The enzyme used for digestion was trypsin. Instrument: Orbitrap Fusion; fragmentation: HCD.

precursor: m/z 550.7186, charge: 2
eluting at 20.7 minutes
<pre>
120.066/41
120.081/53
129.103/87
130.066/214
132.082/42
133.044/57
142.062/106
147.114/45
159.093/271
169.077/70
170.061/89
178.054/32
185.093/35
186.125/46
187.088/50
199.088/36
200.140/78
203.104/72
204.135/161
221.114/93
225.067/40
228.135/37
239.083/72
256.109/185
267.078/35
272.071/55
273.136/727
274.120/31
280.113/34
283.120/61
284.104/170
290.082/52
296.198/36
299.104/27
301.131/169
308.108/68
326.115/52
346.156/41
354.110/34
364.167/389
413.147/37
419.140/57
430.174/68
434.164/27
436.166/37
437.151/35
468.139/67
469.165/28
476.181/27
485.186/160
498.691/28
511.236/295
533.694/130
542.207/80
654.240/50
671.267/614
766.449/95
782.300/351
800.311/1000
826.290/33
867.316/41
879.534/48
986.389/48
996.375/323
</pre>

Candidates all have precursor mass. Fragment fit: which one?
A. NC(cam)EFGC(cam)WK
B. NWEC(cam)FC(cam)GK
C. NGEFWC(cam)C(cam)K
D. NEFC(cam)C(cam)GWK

B - NWEC(cam)FC(cam)GK.

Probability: 99%
Identified fragments: 120.081 (immonium F); 129.103 (y1-H2O+); 133.044 (immonium C(cam)); 147.114 (y1+); 159.093 (immonium W); 186.125 (y2-H2O+); 204.135 (y2+); 272.071 (internal EC(cam)-H2O); 273.136 (a2+); 280.113 (internal C(cam)F-CO); 283.120 (b2-H2O+); 284.104 (b2-NH3+); 290.082 (internal EC(cam)); 301.131 (b2+); 308.108 (internal C(cam)F); 346.156 (y3-H2O+); 364.167 (y3+); 413.147 (b3-NH3+); 419.140 (internal EC(cam)F-H2O); 430.174 (b3+); 437.151 (internal EC(cam)F); 468.139 (internal C(cam)FC(cam)); 485.186 (y7-NH3++); 511.236 (y4+); 542.207 (p-NH3++); 654.240 (y5-NH3+); 671.267 (y5+); 782.300 (y6-H2O+); 800.311 (y6+); 986.389 (y7+)